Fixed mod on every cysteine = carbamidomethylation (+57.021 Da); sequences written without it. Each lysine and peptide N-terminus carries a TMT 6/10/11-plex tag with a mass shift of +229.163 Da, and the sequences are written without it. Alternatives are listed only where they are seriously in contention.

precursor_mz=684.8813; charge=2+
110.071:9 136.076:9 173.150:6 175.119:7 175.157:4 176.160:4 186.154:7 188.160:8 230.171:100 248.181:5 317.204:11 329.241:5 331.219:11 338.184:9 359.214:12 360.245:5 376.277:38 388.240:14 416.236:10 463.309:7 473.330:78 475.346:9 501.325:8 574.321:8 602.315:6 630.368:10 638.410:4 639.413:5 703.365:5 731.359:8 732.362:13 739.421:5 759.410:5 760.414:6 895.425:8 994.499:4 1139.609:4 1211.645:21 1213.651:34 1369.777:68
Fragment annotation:
- Y immonium, 136.076
- tag ion, 230.171
- a1, 331.219
- b1, 359.214
- y1, 376.277
- a2, 388.240
- b2, 416.236
- y2, 475.346
- a3, 574.321
- b3, 602.315
- y3, 638.410
- a4, 703.365
- b4, 731.359
Proposed sequence: EGWEYVK - 99%
Modified residues: only the fixed ones
Molecular formula: C59[13C]8H99N11[15N]2O17
Calculated mass: 1367.7491 Da
Error: -0.8 ppm
Share of listed intensity explained: 40%
Organism: Homo sapiens
Order taken from the database: none

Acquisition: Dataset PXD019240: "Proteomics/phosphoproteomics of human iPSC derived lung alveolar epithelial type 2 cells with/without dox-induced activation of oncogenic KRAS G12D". The biological source of the sample is Homo sapiens. Cleaved with trypsin. Instrument: Q Exactive HF-X. The software merged each recognised isotope cluster into one peak at charge 1.